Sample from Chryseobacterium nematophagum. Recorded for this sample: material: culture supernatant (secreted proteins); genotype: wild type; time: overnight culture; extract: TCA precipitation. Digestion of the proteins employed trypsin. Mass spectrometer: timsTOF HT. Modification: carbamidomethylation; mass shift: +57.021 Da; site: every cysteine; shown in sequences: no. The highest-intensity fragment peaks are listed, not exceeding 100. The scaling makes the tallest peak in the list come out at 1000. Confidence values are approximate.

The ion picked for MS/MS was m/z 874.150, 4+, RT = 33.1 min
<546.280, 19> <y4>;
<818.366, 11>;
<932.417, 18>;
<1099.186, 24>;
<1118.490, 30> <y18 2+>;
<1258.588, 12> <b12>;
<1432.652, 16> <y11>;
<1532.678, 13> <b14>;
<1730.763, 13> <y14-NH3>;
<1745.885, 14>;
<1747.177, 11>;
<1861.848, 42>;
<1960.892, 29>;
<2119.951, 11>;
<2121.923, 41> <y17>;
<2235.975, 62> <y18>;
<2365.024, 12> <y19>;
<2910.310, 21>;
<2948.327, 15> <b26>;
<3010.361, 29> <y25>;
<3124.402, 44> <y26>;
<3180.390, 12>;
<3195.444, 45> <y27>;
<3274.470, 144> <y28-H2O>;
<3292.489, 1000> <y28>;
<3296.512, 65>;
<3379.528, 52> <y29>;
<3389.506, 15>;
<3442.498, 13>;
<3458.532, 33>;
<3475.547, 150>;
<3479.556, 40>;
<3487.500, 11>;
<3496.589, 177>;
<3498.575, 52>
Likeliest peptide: NSPANTSTKDLENCVDVSEHQ[Deamidated]EKTFDHFSR
Assignment confidence: weak, 55%
Runners-up: NSPANTSTKDLEN[Deamidated]CVDVSEHQEKTFDHFSR (very weak, 20%)
The peaks do not settle the modification site.